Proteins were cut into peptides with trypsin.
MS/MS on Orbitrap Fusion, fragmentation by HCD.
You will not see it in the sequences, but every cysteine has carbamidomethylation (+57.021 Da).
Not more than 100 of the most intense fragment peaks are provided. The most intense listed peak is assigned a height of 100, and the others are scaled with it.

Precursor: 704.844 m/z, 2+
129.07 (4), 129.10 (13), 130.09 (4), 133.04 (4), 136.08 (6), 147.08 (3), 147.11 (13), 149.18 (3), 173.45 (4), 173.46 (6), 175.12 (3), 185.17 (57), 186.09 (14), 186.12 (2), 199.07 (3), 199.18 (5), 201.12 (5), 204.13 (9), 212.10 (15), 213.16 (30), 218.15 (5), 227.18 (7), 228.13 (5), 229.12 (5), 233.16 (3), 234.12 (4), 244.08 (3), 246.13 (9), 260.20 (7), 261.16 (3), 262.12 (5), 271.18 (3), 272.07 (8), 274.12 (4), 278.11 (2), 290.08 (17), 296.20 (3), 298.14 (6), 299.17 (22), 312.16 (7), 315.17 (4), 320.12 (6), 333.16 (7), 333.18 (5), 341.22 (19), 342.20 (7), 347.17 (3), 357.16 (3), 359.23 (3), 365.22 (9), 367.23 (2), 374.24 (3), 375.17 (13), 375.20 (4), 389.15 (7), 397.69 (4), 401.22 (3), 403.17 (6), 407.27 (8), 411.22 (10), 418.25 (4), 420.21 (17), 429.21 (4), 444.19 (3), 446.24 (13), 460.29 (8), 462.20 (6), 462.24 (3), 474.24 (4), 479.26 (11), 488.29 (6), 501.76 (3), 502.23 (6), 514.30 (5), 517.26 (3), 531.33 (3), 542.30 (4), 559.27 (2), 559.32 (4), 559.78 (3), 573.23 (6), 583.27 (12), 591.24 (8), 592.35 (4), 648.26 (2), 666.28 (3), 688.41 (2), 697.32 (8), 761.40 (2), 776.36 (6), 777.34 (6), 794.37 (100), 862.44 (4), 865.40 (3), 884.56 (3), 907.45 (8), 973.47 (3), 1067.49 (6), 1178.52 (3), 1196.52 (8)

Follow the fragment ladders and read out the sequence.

With m/z 704.844 and charge 2+, the precursor has a neutral mass of 1407.673 Da.

For the y series, read from the C-terminus and start from water plus a proton (19.018):
y1 147.11: +128.09 = K
y2 204.13: +57.02 = G
y3 333.18: +129.05 = E
y4 420.21: +87.03 = S
y5 583.27: +163.06 = Y
y6 697.32: +114.05 = N
y7 794.37: +97.05 = P
y8 907.45: +113.08 = L/I
y9 1067.49: +160.04 = C(+57.02)
y10 1196.52: +129.03 = E
Subtracting the last y ion from MH+: 212.16 = tentatively L/I + V, order unknown

Starting from a proton (1.007), the b series reads from the N-terminus:
b2 213.16: +212.15 = tentatively L/I + V, order unknown
b3 342.20: +129.04 = E
b4 502.23: +160.03 = C(+57.02)

Combined: {212.15}ECLPNYSEGK. These steps give only the mass of each gap. Any L could be I.

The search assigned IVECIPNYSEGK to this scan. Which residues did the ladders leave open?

212.15 Da is IV, whose residues add up to 212.152.
Calculated mass 1407.670 Da; observed 1407.673 Da.

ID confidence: very strong, 99%
Peaks accounted for: 147.11: y_1 +K, 204.13: y_2 +G, 333.18: y_3 +E, 420.21: y_4 +S, 583.27: y_5 +Y, 697.32: y_6 +N, 794.37: y_7 +P, 397.69: y_7 2+, 907.45: y_8 +I, 1067.49: y_9 +C, 1196.52: y_10 +E, 213.16: b_2 +IV, 342.20: b_3 +E, 502.23: b_4 +C, 129.10: y_1-H2O, 130.09: y_1-NH3, 186.12: y_2-H2O, 315.17: y_3-H2O, 776.36: y_7-H2O, 777.34: y_7-NH3, 1178.52: y_10-H2O, 185.17: a_2, 474.24: a_4, 201.12: int VE-CO, 212.10: int PN, 229.12: int VE, 246.13: int CI-CO, 272.07: int EC-H2O, 274.12: int CI, 278.11: int NY, 290.08: int EC, 375.17: int PNY, 389.15: int VEC, 403.17: int ECI, 462.20: int PNYS, 591.24: int PNYSE, 648.26: int PNYSEG, 133.04: immonium C(cam), 136.08: immonium Y